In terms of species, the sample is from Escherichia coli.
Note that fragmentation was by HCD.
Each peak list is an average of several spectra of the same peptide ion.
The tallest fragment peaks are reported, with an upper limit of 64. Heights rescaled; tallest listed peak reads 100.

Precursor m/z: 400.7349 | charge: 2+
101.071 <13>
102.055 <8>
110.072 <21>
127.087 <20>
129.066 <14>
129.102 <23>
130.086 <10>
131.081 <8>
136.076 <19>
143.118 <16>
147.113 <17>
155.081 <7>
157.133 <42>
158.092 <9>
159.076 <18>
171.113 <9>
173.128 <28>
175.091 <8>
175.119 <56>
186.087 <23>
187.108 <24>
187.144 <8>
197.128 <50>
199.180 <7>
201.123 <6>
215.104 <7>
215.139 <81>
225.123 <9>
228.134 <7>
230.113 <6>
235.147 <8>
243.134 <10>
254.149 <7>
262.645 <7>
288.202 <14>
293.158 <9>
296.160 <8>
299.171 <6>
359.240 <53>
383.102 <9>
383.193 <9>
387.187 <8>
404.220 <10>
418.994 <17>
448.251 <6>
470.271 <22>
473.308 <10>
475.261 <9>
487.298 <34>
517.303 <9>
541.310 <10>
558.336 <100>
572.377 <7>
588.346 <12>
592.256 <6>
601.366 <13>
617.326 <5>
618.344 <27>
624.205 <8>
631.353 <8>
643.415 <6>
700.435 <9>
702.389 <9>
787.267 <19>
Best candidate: EIAQALR - uncertain; alternatively ELAQALR - uncertain
I/L variants: identical fragment masses.
Assignments (best match): {"y5": 558.34, "a2": 215.14, "y1": 175.12, "y3": 359.24, "y4": 487.30, "y4-NH3": 470.27, "y2": 288.20, "Q immonium": 101.07, "y5-NH3": 541.31, "b2": 243.13, "b2-H2O": 225.12, "y1-NH3": 158.09, "b3-H2O": 296.16, "a1": 102.06}